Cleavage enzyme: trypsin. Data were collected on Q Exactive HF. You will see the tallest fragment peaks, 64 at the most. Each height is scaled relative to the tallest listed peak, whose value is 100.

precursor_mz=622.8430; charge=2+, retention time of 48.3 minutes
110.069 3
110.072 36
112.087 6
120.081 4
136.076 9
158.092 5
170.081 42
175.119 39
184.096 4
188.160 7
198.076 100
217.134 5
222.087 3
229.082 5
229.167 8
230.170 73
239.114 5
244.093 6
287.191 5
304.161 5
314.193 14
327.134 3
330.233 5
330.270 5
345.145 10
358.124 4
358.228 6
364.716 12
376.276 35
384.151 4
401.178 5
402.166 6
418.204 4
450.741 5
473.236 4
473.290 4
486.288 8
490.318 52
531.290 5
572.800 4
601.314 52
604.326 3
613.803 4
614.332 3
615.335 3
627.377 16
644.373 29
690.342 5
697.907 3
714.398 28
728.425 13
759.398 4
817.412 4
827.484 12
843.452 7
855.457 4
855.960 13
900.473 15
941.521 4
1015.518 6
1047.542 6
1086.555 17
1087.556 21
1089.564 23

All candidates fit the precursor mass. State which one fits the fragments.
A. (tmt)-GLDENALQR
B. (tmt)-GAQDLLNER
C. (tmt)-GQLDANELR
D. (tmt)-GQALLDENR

(B)
b and y ions matched to peaks: 2 for A, 13 for B, 4 for C and 6 for D.

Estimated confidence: secure
Identified fragments: 175.119 y1, 304.161 y2, 418.204 y3, 531.290 y4, 644.373 y5, 759.398 y6, 287.191 b1, 358.228 b2, 486.288 b3, 601.314 b4, 714.398 b5, 827.484 b6, 941.521 b7, 158.092 y1-17, 401.178 y3-17, 330.233 a2, 614.332 precursor-17(2+), 112.087 immonium R-17, 230.170 cleaved tag